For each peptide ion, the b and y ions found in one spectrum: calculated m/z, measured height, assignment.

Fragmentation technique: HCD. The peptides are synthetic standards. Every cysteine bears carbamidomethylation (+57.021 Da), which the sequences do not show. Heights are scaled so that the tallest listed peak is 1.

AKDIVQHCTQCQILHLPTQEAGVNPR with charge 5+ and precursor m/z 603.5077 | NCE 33
136.589(0.01) (y2++)
175.119(0.11) (y1)
193.611(0.01) (y3++)
200.139(0.11) (b2)
243.145(0.02) (y4++)
271.656(0.01) (y5++)
272.172(0.21) (y2)
307.174(0.04) (y6++)
315.166(0.07) (b3)
328.192(0.01) (b6++)
386.215(0.38) (y3)
394.529(0.01) (b10+++)
428.250(0.03) (b4)
447.873(0.01) (b11+++)
476.737(0.02) (b8++)
485.283(0.16) (y4)
527.319(0.02) (b5)
528.254(0.02) (b13+++)
542.305(1.00) (y5)
591.290(0.09) (b10++)
611.635(0.16) (b15+++)
613.342(0.43) (y6)
649.329(0.12) (b16+++)
655.377(0.02) (b6)
671.306(0.04) (b11++)
681.680(0.02) (b17+++)
715.363(0.06) (b18+++)
735.335(0.09) (b12++)
742.384(0.22) (y7)
758.049(0.02) (b19+++)
791.877(0.08) (b13++)
801.063(0.02) (b20+++)
848.419(0.09) (b14++)
916.948(0.11) (b15++)
973.490(0.12) (b16++)
1072.541(0.02) (b18++)
1136.570(0.02) (b19++)
1695.831(0.01) (b14)

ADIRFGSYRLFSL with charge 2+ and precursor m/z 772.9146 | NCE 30
132.102(0.01) (y1)
187.071(0.01) (b2)
219.134(0.01) (y2)
300.155(0.01) (b3)
366.202(0.01) (y3)
456.257(0.01) (b4)
533.775(0.01) (b9++)
590.317(0.01) (b10++)
603.325(0.01) (b5)
623.341(0.07) (y10++)
635.388(0.01) (y5)
663.851(0.01) (b11++)
679.883(1.00) (y11++)
707.367(0.01) (b12++)
737.396(0.01) (y12++)
747.378(0.01) (b7)
798.451(0.01) (y6)
885.483(0.01) (y7)
910.442(0.01) (b8)
942.504(0.01) (y8)
1089.573(0.02) (y9)

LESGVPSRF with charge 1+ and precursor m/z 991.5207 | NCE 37
243.134(0.44) (b2)
322.187(0.13) (y2)
330.166(0.16) (b3)
387.187(0.39) (b4)
486.256(0.19) (b5)
506.272(0.39) (y4)
749.394(1.00) (y7)
826.442(0.33) (b8)

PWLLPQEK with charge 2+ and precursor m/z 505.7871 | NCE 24
147.113(0.23) (y1)
284.139(0.73) (b2)
397.223(0.30) (b3)
457.261(0.07) (y7++)
501.267(0.64) (y4)
510.307(0.12) (b4)
614.351(0.37) (y5)
727.435(1.00) (y6)
864.461(0.08) (b7)
913.514(0.42) (y7)

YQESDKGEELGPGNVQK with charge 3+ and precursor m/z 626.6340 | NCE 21
147.113(0.06) (y1)
275.171(0.05) (y2)
292.129(0.43) (b2)
321.682(0.21) (y6++)
350.193(0.17) (y7++)
406.735(0.05) (y8++)
421.172(0.09) (b3)
469.199(0.04) (b8++)
533.720(0.16) (b9++)
590.262(0.25) (b10++)
618.773(0.34) (b11++)
642.357(0.38) (y6)
699.378(0.40) (y7)
729.365(0.18) (y14++)
793.886(1.00) (y15++)
802.365(0.06) (b15++)
812.462(0.06) (y8)
857.916(0.07) (y16++)
866.395(0.04) (b16++)
1066.432(0.09) (b9)
1179.516(0.06) (b10)

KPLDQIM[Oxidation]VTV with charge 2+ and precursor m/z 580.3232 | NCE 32
118.086(0.17) (y1)
219.134(1.00) (y2)
226.155(0.07) (b2)
291.666(0.03) (b5++)
318.202(0.07) (y3)
339.239(0.12) (b3)
348.208(0.12) (b6++)
421.726(0.47) (b7++)
454.266(0.06) (b4)
465.238(0.05) (y4)
471.260(0.04) (b8++)
521.784(0.37) (b9++)
582.325(0.26) (b5)
695.409(0.73) (b6)
842.444(0.80) (b7)
941.512(0.63) (b8)
1042.560(0.10) (b9)

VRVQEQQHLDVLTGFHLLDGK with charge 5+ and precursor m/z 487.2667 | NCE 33
147.113(0.21) (y1)
204.134(0.52) (y2)
256.177(0.13) (b2)
306.677(0.02) (b5++)
319.161(0.12) (y3)
341.698(0.14) (y6++)
355.245(0.08) (b3)
415.232(0.06) (y7++)
432.245(0.13) (y4)
443.743(0.18) (y8++)
483.304(0.14) (b4)
494.267(0.43) (y9++)
503.265(0.13) (b8++)
522.288(0.03) (y14+++)
545.329(0.16) (y5)
550.809(0.07) (y10++)
559.807(0.09) (b9++)
612.346(0.05) (b5)
617.320(1.00) (b10++)
666.855(0.18) (b11++)
682.388(0.16) (y6)
693.360(0.03) (y18+++)
714.398(0.04) (y13++)
868.464(0.11) (b7)
886.478(0.07) (y8)
987.526(0.05) (y9)

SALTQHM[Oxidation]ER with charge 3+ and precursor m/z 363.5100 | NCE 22
159.076(0.26) (b2)
175.119(0.12) (y1)
294.632(0.03) (y4++)
304.162(0.03) (y2)
358.661(0.04) (y5++)
409.185(0.46) (y6++)
451.197(0.06) (y3)
457.705(0.05) (b8++)
465.727(1.00) (y7++)
501.245(0.18) (y8++)
588.256(0.14) (y4)
716.314(0.09) (y5)
817.362(0.03) (y6)

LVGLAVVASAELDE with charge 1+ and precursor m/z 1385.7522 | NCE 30
148.060(0.04) (y1)
213.160(0.06) (b2)
270.181(0.26) (b3)
383.265(0.21) (b4)
454.302(0.77) (b5)
553.371(1.00) (b6)
652.439(0.33) (b7)
723.476(0.20) (b8)
734.320(0.06) (y7)
810.508(0.09) (b9)
1010.588(0.10) (b11)

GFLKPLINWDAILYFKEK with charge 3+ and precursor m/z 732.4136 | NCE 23
147.113(0.05) (y1)
205.097(0.10) (b2)
276.155(0.04) (y2)
318.181(0.13) (b3)
404.250(0.04) (y3)
414.237(0.05) (y6++)
442.274(0.03) (b8++)
446.276(0.05) (b4)
470.779(0.08) (y7++)
506.297(0.15) (y8++)
535.313(0.02) (b9++)
551.319(0.13) (y4)
563.811(0.06) (y9++)
592.827(0.21) (b10++)
628.345(0.29) (b11++)
656.413(0.04) (b6)
656.850(0.09) (y10++)
684.887(0.14) (b12++)
713.872(0.11) (y11++)
714.382(0.50) (y5)
741.429(0.07) (b13++)
769.497(0.17) (b7)
822.961(0.02) (b14++)
827.466(0.43) (y6)
875.482(1.00) (y14++)
883.540(0.22) (b8)
939.530(0.19) (y15++)
940.550(0.18) (y7)
960.543(0.02) (b16++)
996.072(0.10) (y16++)
1011.587(0.13) (y8)
1025.064(0.10) (b17++)
1069.606(0.03) (y17++)
1069.619(0.03) (b9)
1126.614(0.14) (y9)
1184.646(0.07) (b10)
1255.683(0.11) (b11)
1312.694(0.04) (y10)
1368.767(0.03) (b12)
1426.737(0.02) (y11)

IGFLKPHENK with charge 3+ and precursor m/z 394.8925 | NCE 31
131.081(0.01) (y2++)
147.113(0.26) (y1)
171.113(0.12) (b2)
261.156(0.23) (y2)
312.659(0.08) (y5++)
318.181(0.08) (b3)
376.706(0.08) (y6++)
390.198(0.15) (y3)
433.248(0.07) (y7++)
506.782(0.09) (y8++)
518.782(0.02) (b9++)
527.257(0.20) (y4)
535.293(0.37) (y9++)
624.310(1.00) (y5)
752.405(0.28) (y6)
865.489(0.14) (y7)